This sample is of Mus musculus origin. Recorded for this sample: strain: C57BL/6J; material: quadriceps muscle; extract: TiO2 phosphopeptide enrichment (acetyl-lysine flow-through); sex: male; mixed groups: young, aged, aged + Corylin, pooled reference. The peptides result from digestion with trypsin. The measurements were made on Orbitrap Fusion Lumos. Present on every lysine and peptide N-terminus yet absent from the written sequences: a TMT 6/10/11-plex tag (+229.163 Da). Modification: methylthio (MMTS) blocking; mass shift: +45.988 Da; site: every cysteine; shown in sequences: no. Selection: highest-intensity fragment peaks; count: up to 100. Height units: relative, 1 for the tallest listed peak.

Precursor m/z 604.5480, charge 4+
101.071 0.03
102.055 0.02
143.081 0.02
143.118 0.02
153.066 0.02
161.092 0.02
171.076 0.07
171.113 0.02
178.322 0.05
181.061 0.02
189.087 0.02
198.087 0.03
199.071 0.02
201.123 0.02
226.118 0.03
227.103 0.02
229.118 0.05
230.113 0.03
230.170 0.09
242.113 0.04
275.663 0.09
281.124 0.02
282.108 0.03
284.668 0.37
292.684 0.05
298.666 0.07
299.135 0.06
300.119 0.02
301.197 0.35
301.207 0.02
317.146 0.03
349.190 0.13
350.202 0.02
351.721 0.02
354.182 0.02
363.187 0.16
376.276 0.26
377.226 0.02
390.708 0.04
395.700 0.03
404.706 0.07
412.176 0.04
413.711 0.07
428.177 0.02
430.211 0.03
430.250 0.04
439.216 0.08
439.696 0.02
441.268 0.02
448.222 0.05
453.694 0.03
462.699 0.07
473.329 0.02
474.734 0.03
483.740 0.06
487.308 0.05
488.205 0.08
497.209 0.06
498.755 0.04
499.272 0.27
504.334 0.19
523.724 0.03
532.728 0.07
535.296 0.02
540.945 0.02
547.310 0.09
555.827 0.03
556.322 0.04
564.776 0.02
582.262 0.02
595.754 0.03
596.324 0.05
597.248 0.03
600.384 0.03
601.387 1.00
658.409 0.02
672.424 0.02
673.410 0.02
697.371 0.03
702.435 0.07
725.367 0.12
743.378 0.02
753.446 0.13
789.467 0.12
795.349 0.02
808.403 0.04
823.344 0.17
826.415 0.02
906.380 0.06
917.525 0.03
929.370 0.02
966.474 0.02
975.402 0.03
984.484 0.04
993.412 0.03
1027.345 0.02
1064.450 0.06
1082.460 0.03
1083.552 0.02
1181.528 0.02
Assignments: 101.071 Imm-Q | 102.055 Imm-E | 143.118 int. AV-CO | 161.092 int. TS-CO | 171.076 int. TS-H2O | 171.113 int. AV | 189.087 int. TS | 201.123 int. VE-CO | 226.118 int. PQ | 227.103 int. PE | 229.118 int. VE | 230.113 int. TQ | 230.170 whole tag | 292.684 y3-NH3++ | 299.135 int. STQ-H2O | 301.197 y3++ | 301.207 b1 | 317.146 int. STQ | 351.721 y4++ | 376.276 y1 | 430.250 b2 | 487.308 y2-NH3 | 499.272 b3-H3PO4 | 504.334 y2 | 596.324 b4-H3PO4 | 597.248 b3 | 601.387 y3 | 702.435 y4 | 725.367 b5-H3PO4 | 789.467 y5 | 795.349 a5 | 823.344 b5 | 826.415 b6-H3PO4 | 906.380 b6-H2O | 917.525 y6 | 984.484 b8-H3PO4 | 993.412 b7-H2O | 1064.450 b8-H2O | 1082.460 b8 | 1083.552 b9-H3PO4 | 1181.528 b9
Candidate: AES(+79.97)PETSAVESTQSTPQK (0.99)
Mods: phosphorylation on S3
Elemental formula: C92[13C]8H166N23[15N]2O41P
Intensity explained: 57%
Cleavages seen: 12 of 17
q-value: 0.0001
Protein's organism: Mus musculus